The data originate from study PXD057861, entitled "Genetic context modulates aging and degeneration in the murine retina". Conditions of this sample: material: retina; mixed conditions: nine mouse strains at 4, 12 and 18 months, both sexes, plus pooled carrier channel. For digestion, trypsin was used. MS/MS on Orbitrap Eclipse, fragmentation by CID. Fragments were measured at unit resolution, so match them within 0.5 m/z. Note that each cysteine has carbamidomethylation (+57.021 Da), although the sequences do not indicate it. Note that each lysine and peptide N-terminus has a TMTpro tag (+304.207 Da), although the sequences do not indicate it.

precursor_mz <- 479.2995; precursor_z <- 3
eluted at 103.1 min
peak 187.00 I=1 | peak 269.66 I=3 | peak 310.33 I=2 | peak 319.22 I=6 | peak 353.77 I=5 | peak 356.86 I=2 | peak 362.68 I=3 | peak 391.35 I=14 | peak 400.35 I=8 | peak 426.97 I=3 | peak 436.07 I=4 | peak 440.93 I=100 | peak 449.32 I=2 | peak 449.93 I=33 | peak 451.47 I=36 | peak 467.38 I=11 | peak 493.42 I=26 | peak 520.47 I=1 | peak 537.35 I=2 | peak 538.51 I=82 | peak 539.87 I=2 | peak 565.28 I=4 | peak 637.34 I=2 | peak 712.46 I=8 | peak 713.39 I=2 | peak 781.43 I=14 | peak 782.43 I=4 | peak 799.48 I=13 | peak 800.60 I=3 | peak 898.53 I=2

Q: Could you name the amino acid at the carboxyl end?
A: K, that is, lysine.

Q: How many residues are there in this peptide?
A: A total of 7 residues.

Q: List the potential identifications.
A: FLFSVSK
How sure: 99%

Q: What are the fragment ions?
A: y2++ (269.66), y3++ (319.22), y4-H2O++ (353.77), y4++ (362.68), b4-H2O++ (391.35), b4++ (400.35), b5-H2O++ (440.93), b5++ (449.93), y1 (451.47), a2 (537.35), y2 (538.51), b2 (565.28), y3 (637.34), b3 (712.46), b3 isotope (713.39), b4-H2O (781.43), b4-H2O isotope (782.43), b4 (799.48), b4 isotope (800.60), b5 (898.53)

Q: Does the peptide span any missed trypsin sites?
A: Zero missed sites.

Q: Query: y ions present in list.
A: y1, y2, y3 and y4.

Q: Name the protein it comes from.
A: Rod cGMP-specific 3',5'-cyclic phosphodiesterase subunit beta (Pde6b, P23440), residues 543 to 549.